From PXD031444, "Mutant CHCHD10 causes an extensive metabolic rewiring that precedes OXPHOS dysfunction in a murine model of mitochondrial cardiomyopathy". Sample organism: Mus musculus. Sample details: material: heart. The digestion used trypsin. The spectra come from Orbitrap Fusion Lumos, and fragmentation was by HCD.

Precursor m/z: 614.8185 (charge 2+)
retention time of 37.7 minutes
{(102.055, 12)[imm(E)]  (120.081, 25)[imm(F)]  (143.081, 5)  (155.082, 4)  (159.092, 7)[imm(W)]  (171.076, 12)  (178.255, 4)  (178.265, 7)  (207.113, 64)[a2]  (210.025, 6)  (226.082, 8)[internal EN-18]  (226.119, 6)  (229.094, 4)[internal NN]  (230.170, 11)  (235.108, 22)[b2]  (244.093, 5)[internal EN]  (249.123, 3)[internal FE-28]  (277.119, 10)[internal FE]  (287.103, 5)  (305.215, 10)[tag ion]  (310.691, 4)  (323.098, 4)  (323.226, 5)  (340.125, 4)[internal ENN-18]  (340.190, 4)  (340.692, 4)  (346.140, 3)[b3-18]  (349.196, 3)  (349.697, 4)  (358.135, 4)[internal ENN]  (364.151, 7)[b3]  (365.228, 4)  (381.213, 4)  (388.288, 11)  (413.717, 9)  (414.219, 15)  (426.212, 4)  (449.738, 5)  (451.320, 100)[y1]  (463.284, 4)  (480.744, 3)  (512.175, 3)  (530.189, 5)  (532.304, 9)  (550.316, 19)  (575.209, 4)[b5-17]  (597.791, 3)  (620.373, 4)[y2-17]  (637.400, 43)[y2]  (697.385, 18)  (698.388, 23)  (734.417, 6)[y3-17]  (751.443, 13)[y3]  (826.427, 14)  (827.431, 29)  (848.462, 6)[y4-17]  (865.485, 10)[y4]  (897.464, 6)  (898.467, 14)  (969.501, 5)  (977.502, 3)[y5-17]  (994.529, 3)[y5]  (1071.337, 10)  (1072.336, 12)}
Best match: SFENNWK[TMTpro]
Reliability: 98%
Other possibilities: none
Modified residues: a TMTpro tag on K7
Intensity explained: 54%
Protein's organism: Mus musculus
Stretches of unproven order: S1-F2